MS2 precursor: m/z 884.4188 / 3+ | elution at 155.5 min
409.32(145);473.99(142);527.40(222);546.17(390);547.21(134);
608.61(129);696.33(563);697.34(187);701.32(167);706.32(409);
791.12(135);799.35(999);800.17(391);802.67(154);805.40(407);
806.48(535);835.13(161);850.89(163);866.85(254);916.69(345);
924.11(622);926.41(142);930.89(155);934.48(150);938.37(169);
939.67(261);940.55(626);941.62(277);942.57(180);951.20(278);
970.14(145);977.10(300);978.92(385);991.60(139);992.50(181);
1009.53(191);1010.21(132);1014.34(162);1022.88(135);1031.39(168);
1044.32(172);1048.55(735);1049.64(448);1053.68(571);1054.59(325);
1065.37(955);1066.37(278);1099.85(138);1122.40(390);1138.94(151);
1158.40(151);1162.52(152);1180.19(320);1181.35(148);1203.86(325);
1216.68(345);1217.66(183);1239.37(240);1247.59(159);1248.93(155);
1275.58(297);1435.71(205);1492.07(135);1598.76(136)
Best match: (tmt)-FSTMPFIYC(cam)NINEVC(cam)HYAR (confidence 0.99)
Molecular formula: C116[13C]4H176N29[15N]O32S3
Intensity explained: 47%
Cleavages seen: 13 of 18
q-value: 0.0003
Protein match: Collagen alpha-6(IV) chain (COL4A6, Q14031)
Position in protein: 1519-1537
Taxon: Homo sapiens
Neutral mass: 2650.235 Da
Residues the ladder does not order: F1-M4, P5-F6, N10-I11
Marked peaks: y3 (409.32); y4 (546.17); y4+i (547.21); b4 (696.33); b4+i (697.34); y5 (706.32); b11²⁺ (802.67); y6 (805.40); b13²⁺ (924.11); y7 (934.48); b6 (940.55); b6+i (941.62); y15²⁺ (978.92); y8-NH3 (1031.39); y8 (1048.55); y8+i (1049.64); b15²⁺ or b7 (1053.68); b16²⁺ (1122.40); b17²⁺ (1203.86); b8 (1216.68); b8+i (1217.66); b18²⁺ (1239.37); y10 (1275.58); y11 (1435.71); y12 (1598.76)

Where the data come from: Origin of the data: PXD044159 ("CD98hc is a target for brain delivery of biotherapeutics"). The sample material stems from Homo sapiens. The protease used was trypsin. Fragment spectra were generated by CID and measured on Orbitrap Fusion. The fragment scans are low resolution (about ±0.5 m/z).